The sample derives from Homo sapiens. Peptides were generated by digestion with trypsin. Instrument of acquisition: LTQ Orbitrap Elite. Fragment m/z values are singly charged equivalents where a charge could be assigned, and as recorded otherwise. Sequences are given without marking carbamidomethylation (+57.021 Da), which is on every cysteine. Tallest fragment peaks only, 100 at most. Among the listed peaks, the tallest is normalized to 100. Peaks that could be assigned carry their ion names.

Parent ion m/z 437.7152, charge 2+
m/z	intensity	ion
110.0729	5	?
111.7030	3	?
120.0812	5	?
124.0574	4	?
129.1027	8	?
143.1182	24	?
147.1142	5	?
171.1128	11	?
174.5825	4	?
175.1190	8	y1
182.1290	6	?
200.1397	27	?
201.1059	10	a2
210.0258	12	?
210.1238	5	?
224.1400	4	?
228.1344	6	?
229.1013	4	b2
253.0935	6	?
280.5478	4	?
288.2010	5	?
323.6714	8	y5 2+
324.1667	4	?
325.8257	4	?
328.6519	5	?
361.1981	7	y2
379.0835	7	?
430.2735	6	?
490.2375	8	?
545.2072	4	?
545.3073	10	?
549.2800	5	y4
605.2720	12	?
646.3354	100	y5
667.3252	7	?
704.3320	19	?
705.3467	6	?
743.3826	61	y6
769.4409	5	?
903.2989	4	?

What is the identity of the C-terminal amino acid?
R, that is, arginine.

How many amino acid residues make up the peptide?
Number of residues: 7.

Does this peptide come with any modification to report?
Negative.

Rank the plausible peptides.
1) MPPTSWR, probability 0.98

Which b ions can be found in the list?
b2.

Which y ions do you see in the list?
y1, y2, y4, y5 and y6.

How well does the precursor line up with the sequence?
The error is -1.0 ppm, given a calculated m/z of 437.7156.